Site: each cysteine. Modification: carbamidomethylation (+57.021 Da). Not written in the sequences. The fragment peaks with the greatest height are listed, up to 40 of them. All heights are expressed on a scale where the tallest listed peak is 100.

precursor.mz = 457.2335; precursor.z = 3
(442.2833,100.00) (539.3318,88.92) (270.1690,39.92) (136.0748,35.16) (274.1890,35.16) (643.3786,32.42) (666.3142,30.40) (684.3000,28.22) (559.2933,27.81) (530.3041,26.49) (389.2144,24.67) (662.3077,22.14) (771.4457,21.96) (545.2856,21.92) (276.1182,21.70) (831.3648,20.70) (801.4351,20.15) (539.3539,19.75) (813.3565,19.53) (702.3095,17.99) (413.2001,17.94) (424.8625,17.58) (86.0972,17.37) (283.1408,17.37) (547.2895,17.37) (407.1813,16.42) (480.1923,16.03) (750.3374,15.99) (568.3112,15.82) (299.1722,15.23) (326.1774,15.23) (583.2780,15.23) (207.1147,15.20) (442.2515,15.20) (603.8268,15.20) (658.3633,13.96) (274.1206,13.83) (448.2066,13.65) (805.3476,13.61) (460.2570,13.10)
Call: SPVESTTEPPAVR, 0.90
Modified residues: none
Chemical formula: C58H96N16O22
Calculated mass: 1368.6885 Da
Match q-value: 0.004
Species: Homo sapiens
Order not shown by the fragments: S1-E4, S5-E8, P10-A11, V12-R13
Ions assigned:
  274.19 y(2)
  442.28 y(4)
  539.33 y(5)
  270.17 y(5) 2+
  413.20 b(4)
  831.36 b(8)
  326.18 y(6)-NH3 2+
  583.28 b(6)-H2O
  813.36 b(8)-H2O

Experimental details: The biological source of the sample is Homo sapiens. Digest: trypsin. MS/MS acquired on TripleTOF 5600.